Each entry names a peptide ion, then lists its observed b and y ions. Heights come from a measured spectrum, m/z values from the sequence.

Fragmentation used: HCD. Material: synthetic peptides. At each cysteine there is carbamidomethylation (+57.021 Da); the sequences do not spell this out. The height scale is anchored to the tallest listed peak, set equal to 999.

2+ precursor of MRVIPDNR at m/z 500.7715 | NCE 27
289.162|999 "y2"
712.381|877 "b6"
713.394|317 "y6"
175.119|24 "y1"
288.149|24 "b2"
826.424|24 "b7"

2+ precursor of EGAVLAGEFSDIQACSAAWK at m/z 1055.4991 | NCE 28
1569.700|999 "y14"
1383.636|929 "y12"
1236.568|759 "y11"
921.425|669 "y8"
1640.737|669 "y15"
258.108|619 "b3"
357.177|569 "b4"
793.366|539 "y7"
470.261|490 "b5"
541.298|450 "b6"
1034.509|410 "y9"
722.329|400 "y6"
1149.536|400 "y10"
333.192|340 "y2"
404.229|310 "y3"
562.298|260 "y5"
727.362|240 "b8"
1512.679|240 "y13"
877.414|190 "y16²⁺"
147.113|100 "y1"
874.430|90 "b9"
820.872|80 "y15²⁺"
1189.573|80 "b12"
961.463|70 "b10"
1076.490|70 "b11"
187.071|60 "b2"

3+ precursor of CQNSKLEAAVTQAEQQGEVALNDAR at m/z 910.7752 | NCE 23
944.480|999 "y9"
659.347|529 "y6"
701.343|440 "b13²⁺"
1101.536|410 "b10"
1072.538|390 "y10"
475.226|360 "y4"
588.310|320 "y5"
665.825|310 "b12²⁺"
758.416|300 "y7"
893.923|290 "b16²⁺"
1002.467|270 "b9"
1330.642|260 "b12"
1200.597|250 "y11"
1400.676|250 "y13"
765.865|240 "b14²⁺"
501.737|220 "b9²⁺"
551.271|210 "b10²⁺"
986.955|190 "b18²⁺"
922.434|180 "b17²⁺"
1329.639|180 "y12"
246.156|170 "y2"
887.458|170 "y8"
175.119|160 "y1"
600.802|160 "y11²⁺"
361.183|150 "y3"
860.393|150 "b7"
1072.008|150 "b20²⁺"
815.395|140 "y15²⁺"
931.430|140 "b8"
1036.489|140 "b19²⁺"
1202.583|140 "b11"
1401.679|140 "b13"
1530.722|120 "b14"
1629.783|100 "y15"

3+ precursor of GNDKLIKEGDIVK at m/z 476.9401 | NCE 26
629.374|999 "y11²⁺"
660.356|861 "y6"
641.362|769 "b6"
147.113|678 "y1"
528.278|517 "b5"
535.777|517 "b10²⁺"
394.729|494 "y7²⁺"
531.314|448 "y5"
571.861|368 "y10²⁺"
507.813|299 "y9²⁺"
172.072|264 "b2"
449.753|264 "b8²⁺"
788.451|253 "y7"
359.265|230 "y3"
592.320|230 "b11²⁺"
246.181|218 "y2"
641.854|207 "b12²⁺"
451.271|184 "y8²⁺"
415.194|172 "b4"
287.099|103 "b3"
474.292|57 "y4"
478.264|57 "b9²⁺"
769.457|57 "b7"
686.396|34 "y12²⁺"
901.535|34 "y8"
1183.632|34 "b11"
1014.619|23 "y9"
330.682|11 "y6²⁺"
898.499|11 "b8"
1070.548|11 "b10"

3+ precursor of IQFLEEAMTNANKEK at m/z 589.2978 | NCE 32
762.872|999 "y13²⁺"
242.150|819 "b2"
804.421|739 "y7"
589.330|689 "y5"
935.461|619 "y8"
689.338|509 "y12²⁺"
1006.499|509 "y9"
703.373|470 "y6"
568.274|450 "y10²⁺"
632.796|450 "y11²⁺"
1264.584|420 "y11"
1135.541|400 "y10"
389.218|250 "b3"
147.113|200 "y1"
826.901|150 "y14²⁺"
503.753|140 "y9²⁺"
518.293|140 "y4"
404.250|120 "y3"
276.155|90 "y2"
402.714|70 "y7²⁺"
468.234|40 "y8²⁺"
810.390|40 "b14²⁺"
1377.668|40 "y12"

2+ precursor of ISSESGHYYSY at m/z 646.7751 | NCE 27
1179.459|999 "y10"
1092.427|919 "y9"
269.113|589 "y2"
201.123|519 "b2"
182.081|500 "y1"
1024.437|390 "b9"
876.352|330 "y7"
1111.469|240 "b10"
861.374|200 "b8"
1005.395|140 "y8"
698.310|100 "b7"
789.320|80 "y6"
732.299|70 "y5"
417.198|40 "b4"
546.717|40 "y9²⁺"
556.238|40 "b10²⁺"
595.240|40 "y4"
431.190|30 "b8²⁺"
432.177|30 "y3"
590.233|30 "y10²⁺"
288.155|20 "b3"
512.722|10 "b9²⁺"

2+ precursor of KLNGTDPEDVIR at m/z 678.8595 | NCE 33
728.394|999 "y6"
1115.533|410 "y10"
387.271|210 "y3"
629.325|200 "b6"
1228.617|190 "y11"
175.119|180 "y1"
1001.490|180 "y9"
843.421|100 "y7"
242.186|90 "b2"
502.298|70 "y4"
944.468|60 "y8"
288.203|40 "y2"
356.229|40 "b3"
970.448|40 "b9"
364.701|30 "y6²⁺"
514.298|20 "b5"
631.341|20 "y5"
1069.516|20 "b10"
413.251|10 "b4"
614.812|10 "y11²⁺"
1182.600|10 "b11"